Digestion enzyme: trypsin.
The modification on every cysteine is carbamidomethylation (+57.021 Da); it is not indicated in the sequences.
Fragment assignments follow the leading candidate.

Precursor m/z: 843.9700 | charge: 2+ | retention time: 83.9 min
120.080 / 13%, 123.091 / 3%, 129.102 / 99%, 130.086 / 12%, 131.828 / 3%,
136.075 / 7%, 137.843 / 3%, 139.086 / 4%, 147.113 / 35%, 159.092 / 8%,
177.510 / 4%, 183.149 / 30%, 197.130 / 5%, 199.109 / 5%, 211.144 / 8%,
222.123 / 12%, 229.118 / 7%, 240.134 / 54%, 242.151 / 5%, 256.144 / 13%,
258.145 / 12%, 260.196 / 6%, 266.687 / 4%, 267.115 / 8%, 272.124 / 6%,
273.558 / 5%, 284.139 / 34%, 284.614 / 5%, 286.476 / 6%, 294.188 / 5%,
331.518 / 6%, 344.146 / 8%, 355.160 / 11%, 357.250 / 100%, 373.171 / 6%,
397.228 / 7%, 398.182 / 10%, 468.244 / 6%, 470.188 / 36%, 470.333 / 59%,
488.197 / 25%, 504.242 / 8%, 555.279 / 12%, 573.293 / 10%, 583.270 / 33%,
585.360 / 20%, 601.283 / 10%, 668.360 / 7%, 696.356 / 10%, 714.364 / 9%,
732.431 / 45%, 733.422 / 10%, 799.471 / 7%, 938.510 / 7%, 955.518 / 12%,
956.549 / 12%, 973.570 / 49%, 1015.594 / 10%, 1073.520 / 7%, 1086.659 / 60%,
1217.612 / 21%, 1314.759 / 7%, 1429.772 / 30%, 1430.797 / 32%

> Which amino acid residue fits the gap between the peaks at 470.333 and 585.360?
Between the peaks lies a gap of 115.027, matching aspartate (D), for which the residue mass is 115.027.

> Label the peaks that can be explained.
357.250 = y3, 129.102 = y1-H2O, 1086.659 = y9, 470.333 = y4, 240.134 = b2-H2O, 973.570 = y8, 732.431 = y6, 470.188 = b4-H2O, 147.113 = y1, 583.270 = b5-H2O, 1430.797 = y12 13C, 1429.772 = y12, 183.149 = internal LP-CO, 488.197 = b4, 1217.612 = b10, 585.360 = y5, 120.080 = imm(F), 130.086 = y1-NH3, 956.549 = y8-NH3, 955.518 = b8, 258.145 = b2, 355.160 = b3-H2O, 573.293 = a5, 696.356 = b6-H2O, 601.283 = b5, 733.422 = y6 13C, 714.364 = b6, 211.144 = internal LP, 344.146 = internal DDI, 504.242 = internal QIFD, 229.118 = internal DI, 1314.759 = y11, 260.196 = y2, 373.171 = b3, 242.151 = internal IQ

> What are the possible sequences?
EKDDIIQIFDLPLK
Match probability: 99%
Lower-ranked matches: none found

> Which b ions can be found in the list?
b2, b3, b4, b5, b6, b8 and b10.

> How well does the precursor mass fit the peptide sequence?
Taking 843.9693 as the calculated m/z, the error equals +0.9 ppm.

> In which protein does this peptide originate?
DnaJ family protein (CV728_05235, A0A518YFS6, Helicobacter pylori), residues 204 to 217; number of other genes with the same peptide: 19.